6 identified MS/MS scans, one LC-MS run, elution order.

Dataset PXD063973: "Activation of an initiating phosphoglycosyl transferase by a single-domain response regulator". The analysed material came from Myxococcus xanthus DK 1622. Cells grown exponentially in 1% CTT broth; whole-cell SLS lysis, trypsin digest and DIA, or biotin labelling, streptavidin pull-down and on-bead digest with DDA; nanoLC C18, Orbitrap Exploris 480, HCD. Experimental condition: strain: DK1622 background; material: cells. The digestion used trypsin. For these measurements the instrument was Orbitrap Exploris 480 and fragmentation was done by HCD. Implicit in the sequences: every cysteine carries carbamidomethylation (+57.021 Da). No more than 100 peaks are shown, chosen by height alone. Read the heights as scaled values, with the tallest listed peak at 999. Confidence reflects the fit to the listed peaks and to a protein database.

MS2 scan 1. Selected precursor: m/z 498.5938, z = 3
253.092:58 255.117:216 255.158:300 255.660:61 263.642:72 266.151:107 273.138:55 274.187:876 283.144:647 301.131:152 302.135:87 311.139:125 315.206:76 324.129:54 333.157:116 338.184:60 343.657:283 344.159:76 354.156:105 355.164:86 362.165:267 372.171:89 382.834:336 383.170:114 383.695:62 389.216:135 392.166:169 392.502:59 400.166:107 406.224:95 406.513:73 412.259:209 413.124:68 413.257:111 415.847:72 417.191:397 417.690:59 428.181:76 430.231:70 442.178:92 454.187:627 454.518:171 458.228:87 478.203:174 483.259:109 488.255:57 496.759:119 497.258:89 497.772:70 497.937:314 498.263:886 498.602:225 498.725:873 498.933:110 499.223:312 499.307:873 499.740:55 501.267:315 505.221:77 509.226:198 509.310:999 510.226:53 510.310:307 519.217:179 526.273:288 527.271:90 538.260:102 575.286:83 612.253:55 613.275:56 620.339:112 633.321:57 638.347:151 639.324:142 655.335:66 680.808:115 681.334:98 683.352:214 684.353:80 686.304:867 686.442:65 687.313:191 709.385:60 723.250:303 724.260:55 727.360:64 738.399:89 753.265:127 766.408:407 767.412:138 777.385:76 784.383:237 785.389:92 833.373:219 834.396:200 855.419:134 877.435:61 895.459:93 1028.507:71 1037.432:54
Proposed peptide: AKTEAPEGAEPPAPK isolated at M+1
ID confidence: 0.99
Monoisotopic mass: 1491.7569 Da; Bond coverage: 9 of 14; Precursor neutral mass: 1492.760 Da (M+1 peak); Order not fixed by the main ion series: A1-E4, A13-K15
Fragment ions: 315.206 [y3]; 412.259 [y4]; 509.310 [y5]; 255.158 [y5 2+]; 638.347 [y6]; 709.385 [y7]; 766.408 [y8]; 895.459 [y9]; 496.759 [y10 2+]; 430.231 [b4]; 501.267 [b5]; 727.360 [b7]; 784.383 [b8]; 855.419 [b9]; 620.339 [y6-H2O]; 877.435 [y9-H2O]; 483.259 [b5-H2O]; 383.695 [b8-H2O 2+]; 498.263 [precursor 3+]; 266.151 [internal PPA]; 302.135 [internal TEA]; 355.164 [internal APEG]; 255.660 [y5 2+ 13C]; 497.258 [y10 2+ 13C]; 498.602 [precursor 3+ 13C]; 498.933 [precursor 3+ 13C2]; 510.310 [y5 13C]; 767.412 [y8 13C]; 785.389 [b8 13C]

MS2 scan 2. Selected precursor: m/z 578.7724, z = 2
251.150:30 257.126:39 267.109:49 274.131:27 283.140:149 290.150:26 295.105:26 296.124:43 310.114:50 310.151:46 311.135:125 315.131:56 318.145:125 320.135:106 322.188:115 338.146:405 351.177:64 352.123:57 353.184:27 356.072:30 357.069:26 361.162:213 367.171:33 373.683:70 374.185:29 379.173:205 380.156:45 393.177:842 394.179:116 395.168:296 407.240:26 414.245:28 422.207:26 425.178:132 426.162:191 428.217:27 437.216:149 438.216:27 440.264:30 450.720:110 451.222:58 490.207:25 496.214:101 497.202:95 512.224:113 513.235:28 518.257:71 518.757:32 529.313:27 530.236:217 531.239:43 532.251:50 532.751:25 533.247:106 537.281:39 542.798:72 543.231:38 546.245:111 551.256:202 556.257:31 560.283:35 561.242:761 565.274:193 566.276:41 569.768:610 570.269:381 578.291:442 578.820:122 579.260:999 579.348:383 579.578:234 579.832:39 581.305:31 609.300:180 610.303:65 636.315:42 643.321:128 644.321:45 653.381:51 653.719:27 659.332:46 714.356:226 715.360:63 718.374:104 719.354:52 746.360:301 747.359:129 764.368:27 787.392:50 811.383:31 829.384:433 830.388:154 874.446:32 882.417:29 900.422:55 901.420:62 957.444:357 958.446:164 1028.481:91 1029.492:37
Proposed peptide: QAGADAIHPGYG
ID confidence: 0.99
Monoisotopic mass: 1155.5309 Da; Bond coverage: 9 of 11; Precursor neutral mass: 1155.530 Da; Order not fixed by the main ion series: G10-G12
Fragment ions: 296.124 [y3]; 393.177 [y4]; 530.236 [y5]; 643.321 [y6]; 714.356 [y7]; 829.384 [y8]; 900.422 [y9]; 957.444 [y10]; 1028.481 [y11]; 257.126 [b3]; 764.368 [b8]; 882.417 [y9-H2O]; 310.151 [b4-H2O]; 311.135 [b4-NH3]; 425.178 [b5-H2O]; 426.162 [b5-NH3]; 496.214 [b6-H2O]; 497.202 [b6-NH3]; 609.300 [b7-H2O]; 746.360 [b8-H2O]; 373.683 [b8-H2O 2+]; 422.207 [b9-H2O 2+]; 901.420 [b10-NH3]; 532.251 [b11-H2O 2+]; 569.768 [precursor-H2O 2+]; 251.150 [internal IH]; 315.131 [internal AGAD]; 318.145 [internal PGY]; 322.188 [internal AIH]; 437.216 [internal DAIH]; 374.185 [b8-H2O 2+ 13C]; 394.179 [y4 13C]; 438.216 [internal DAIH 13C]; 531.239 [y5 13C]; 532.751 [b11-H2O 2+ 13C]; 570.269 [precursor-H2O 2+ 13C]; 610.303 [b7-H2O 13C]; 644.321 [y6 13C]; 715.360 [y7 13C]; 747.359 [b8-H2O 13C]; 830.388 [y8 13C]; 958.446 [y10 13C]; 1029.492 [y11 13C]

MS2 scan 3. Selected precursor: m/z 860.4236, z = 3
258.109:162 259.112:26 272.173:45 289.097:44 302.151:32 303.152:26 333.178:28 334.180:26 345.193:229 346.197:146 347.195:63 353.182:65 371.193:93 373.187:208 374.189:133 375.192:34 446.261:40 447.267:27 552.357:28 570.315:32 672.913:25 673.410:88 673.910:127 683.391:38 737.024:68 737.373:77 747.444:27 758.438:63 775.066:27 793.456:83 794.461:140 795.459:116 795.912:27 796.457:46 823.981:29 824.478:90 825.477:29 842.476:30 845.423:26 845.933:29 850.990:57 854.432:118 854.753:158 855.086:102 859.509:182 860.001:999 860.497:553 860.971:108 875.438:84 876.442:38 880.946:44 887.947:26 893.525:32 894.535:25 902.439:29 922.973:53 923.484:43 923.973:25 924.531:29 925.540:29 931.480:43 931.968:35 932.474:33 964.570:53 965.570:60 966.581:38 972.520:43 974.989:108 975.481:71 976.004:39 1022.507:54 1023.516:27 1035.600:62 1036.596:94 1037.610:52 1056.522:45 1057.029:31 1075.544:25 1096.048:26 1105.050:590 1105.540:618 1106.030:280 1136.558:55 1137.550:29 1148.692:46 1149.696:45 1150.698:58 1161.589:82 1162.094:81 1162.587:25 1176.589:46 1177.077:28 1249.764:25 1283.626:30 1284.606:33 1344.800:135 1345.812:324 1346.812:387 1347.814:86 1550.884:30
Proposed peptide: QEIPYSTAVVVDIFDESEREPR
ID confidence: 0.99
Monoisotopic mass: 2578.2551 Da; Bond coverage: 10 of 21; Precursor neutral mass: 2578.249 Da; Order not fixed by the main ion series: Q1-E2, V10-D15, E16-E20, P21-R22
Fragment ions: 272.173 [y2]; 902.439 [y7]; 795.912 [y13 2+]; 845.423 [y14 2+]; 880.946 [y15 2+]; 931.480 [y16 2+]; 974.989 [y17 2+]; 1056.522 [y18 2+]; 1105.050 [y19 2+]; 1161.589 [y20 2+]; 258.109 [b2]; 371.193 [b3]; 922.973 [y16-NH3 2+]; 1096.048 [y19-H2O 2+]; 353.182 [b3-H2O]; 854.432 [precursor-H2O 3+]; 854.753 [precursor-NH3 3+]; 373.187 [internal SER]; 259.112 [b2 13C]; 855.086 [precursor-NH3 3+ 13C]; 1057.029 [y18 2+ 13C]; 1162.094 [y20 2+ 13C]; 1162.587 [y20 2+ 13C2]

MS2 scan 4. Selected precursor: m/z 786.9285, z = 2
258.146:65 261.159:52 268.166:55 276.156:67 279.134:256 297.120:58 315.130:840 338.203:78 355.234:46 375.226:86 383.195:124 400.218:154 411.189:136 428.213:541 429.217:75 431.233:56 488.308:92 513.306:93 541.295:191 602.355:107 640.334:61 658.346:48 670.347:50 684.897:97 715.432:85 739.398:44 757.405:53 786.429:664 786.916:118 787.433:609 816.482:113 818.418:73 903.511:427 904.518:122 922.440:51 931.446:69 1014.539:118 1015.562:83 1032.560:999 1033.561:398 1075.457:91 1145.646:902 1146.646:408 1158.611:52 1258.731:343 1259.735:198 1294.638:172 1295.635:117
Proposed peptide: N(deam)AQLIESTLNLVEK
ID confidence: 0.90
Monoisotopic mass: 1571.8407 Da; Bond coverage: 10 of 13; Precursor neutral mass: 1571.842 Da; Order not fixed by the main ion series: N1-Q3, E13-K14
Fragment ions: 276.156 [y2]; 375.226 [y3]; 488.308 [y4]; 602.355 [y5]; 715.432 [y6]; 816.482 [y7]; 903.511 [y8]; 1032.560 [y9]; 1145.646 [y10]; 1258.731 [y11]; 315.130 [b3]; 428.213 [b4]; 541.295 [b5]; 670.347 [b6]; 258.146 [y2-H2O]; 1014.539 [y9-H2O]; 684.897 [y12-H2O 2+]; 297.120 [b3-H2O]; 411.189 [b4-NH3]; 400.218 [a4]; 513.306 [a5]; 355.234 [internal QLI]; 429.217 [b4 13C]; 904.518 [y8 13C]; 1033.561 [y9 13C]; 1146.646 [y10 13C]; 1259.735 [y11 13C]

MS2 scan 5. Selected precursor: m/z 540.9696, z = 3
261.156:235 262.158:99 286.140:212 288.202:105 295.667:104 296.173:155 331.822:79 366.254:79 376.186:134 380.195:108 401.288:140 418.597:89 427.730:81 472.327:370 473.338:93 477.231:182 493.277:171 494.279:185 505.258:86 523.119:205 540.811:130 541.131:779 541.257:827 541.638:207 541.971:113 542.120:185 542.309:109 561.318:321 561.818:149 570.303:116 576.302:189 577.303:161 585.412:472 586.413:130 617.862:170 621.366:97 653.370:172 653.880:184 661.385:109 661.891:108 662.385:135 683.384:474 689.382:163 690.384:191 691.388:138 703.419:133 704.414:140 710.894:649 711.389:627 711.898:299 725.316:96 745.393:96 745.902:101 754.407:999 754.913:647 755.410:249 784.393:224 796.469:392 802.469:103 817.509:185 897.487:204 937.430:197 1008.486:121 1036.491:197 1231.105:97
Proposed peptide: LSDALAAGDTVLALIR with a sodium ion in place of a proton (+21.982 Da) (unlocalised)
ID confidence: 0.90
Precursor neutral mass: 1619.887 Da
Fragment ions: 288.202 [y2]; 401.288 [y3]; 472.327 [y4]; 585.412 [y5]; 561.318 [y11 2+]; 617.862 [y12 2+]; 653.370 [y13 2+]; 710.894 [y14 2+]; 754.407 [y15 2+]; 937.430 [b10]; 1036.491 [b11]; 745.393 [y15-H2O 2+]; 745.902 [y15-NH3 2+]; 561.818 [y11 2+ 13C]; 586.413 [y5 13C]; 711.389 [y14 2+ 13C]; 711.898 [y14 2+ 13C2]; 754.913 [y15 2+ 13C]; 755.410 [y15 2+ 13C2]

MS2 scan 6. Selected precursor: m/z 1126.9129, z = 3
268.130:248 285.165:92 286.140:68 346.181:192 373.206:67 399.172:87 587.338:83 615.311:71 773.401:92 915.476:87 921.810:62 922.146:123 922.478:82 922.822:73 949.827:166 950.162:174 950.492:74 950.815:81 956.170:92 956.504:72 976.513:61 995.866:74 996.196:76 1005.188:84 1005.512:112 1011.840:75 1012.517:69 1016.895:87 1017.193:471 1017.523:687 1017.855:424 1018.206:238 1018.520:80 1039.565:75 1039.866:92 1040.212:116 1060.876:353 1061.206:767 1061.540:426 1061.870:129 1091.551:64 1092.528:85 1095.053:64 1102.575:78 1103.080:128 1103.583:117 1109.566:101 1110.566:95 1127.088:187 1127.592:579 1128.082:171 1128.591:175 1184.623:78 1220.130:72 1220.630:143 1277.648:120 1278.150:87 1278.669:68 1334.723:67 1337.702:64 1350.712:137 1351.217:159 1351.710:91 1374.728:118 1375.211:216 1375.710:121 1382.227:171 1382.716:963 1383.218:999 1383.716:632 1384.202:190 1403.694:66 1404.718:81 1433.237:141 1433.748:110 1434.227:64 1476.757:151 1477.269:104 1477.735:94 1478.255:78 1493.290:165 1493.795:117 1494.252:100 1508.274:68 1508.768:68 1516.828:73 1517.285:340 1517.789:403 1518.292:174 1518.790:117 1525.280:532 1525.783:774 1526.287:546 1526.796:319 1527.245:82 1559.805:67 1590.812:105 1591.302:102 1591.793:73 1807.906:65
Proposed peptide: VVMPSTPLDAYGLLITACQEKN(deam)PVM(ox)FLEPK
ID confidence: 0.85
Other contenders: other [0.15]
Monoisotopic mass: 3377.6961 Da; Bond coverage: 11 of 29; Precursor neutral mass: 3377.717 Da; Order not fixed by the main ion series: P4-S5, P7-L8, D9-A10, G12-C18, Q19-K21, P23-L27, E28-K30
Fragment ions: 373.206 [y3]; 976.513 [y8]; 1091.551 [y9]; 1476.757 [y12]; 1103.080 [y19 2+]; 1184.623 [y20 2+]; 1277.648 [y22 2+]; 1382.716 [y24 2+]; 1433.237 [y25 2+]; 1525.280 [y27 2+]; 1017.193 [y27 3+]; 1590.812 [y28 2+]; 1060.876 [y28 3+]; 615.311 [b6]; 1350.712 [y24-CH4SO 2+]; 1493.290 [y27-CH4SO 2+]; 1559.805 [b28-NH3 2+]; 268.130 [internal PST-H2O]; 286.140 [internal PST]; 1017.523 [y27 3+ 13C]; 1017.855 [y27 3+ 13C2]; 1061.206 [y28 3+ 13C]; 1061.540 [y28 3+ 13C2]; 1061.870 [y28 3+ 13C3]; 1103.583 [y19 2+ 13C]; 1278.150 [y22 2+ 13C]; 1351.217 [y24-CH4SO 2+ 13C]; 1351.710 [y24-CH4SO 2+ 13C2]; 1383.218 [y24 2+ 13C]; 1383.716 [y24 2+ 13C2]; 1433.748 [y25 2+ 13C]; 1493.795 [y27-CH4SO 2+ 13C]; 1525.783 [y27 2+ 13C]; 1526.287 [y27 2+ 13C2]; 1526.796 [y27 2+ 13C3]; 1591.302 [y28 2+ 13C]; 1591.793 [y28 2+ 13C2]